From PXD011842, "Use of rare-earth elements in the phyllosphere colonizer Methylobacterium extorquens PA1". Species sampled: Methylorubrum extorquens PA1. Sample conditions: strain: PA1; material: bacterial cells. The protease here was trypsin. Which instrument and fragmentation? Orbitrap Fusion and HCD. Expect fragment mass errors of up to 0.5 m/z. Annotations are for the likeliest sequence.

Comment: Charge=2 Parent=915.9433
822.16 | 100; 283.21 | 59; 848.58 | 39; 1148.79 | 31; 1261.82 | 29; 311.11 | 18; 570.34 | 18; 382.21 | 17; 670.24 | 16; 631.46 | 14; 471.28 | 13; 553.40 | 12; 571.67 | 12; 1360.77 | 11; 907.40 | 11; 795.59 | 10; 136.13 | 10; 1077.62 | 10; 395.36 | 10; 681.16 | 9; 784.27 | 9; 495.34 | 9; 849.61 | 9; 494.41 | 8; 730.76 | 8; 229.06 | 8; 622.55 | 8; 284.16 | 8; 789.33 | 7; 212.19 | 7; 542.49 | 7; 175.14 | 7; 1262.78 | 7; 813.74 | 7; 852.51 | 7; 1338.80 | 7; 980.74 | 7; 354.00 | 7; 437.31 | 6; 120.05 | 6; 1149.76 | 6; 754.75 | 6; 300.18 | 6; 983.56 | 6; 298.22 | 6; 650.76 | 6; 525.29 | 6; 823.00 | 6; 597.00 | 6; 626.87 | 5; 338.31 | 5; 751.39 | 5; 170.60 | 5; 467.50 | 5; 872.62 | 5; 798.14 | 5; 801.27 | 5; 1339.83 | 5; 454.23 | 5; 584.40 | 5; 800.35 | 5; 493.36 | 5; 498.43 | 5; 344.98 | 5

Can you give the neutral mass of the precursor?
Subtract 1.00728 from the m/z and multiply the result by 2: 1829.872 Da.

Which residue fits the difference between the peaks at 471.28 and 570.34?
Difference 99.06, in line with valine (V) (residue mass 99.07).

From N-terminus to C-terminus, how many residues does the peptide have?
The peptide is 17 residues long.

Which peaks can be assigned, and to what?
175.14 y1; 437.31 y3; 751.39 y6; 848.58 y7; 1077.62 y9; 1148.79 y10; 1261.82 y11; 631.46 y11++; 1360.77 y12; 681.16 y12++; 822.16 y15++; 471.28 b5; 570.34 b6; 983.56 b10; 382.21 b4-H2O; 454.23 b5-NH3; 553.40 b6-NH3; 542.49 a6; 120.05 Imm-F; 849.61 y7 iso1; 1149.76 y10 iso1; 1262.78 y11 iso1

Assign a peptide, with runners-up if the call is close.
GMPNAVIANDPEGKFDR
How sure: 99%

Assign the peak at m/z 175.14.
Peak m/z 175.14 -> y1: the last residue (R), charge 1+.

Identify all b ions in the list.
b5, b6 and b10.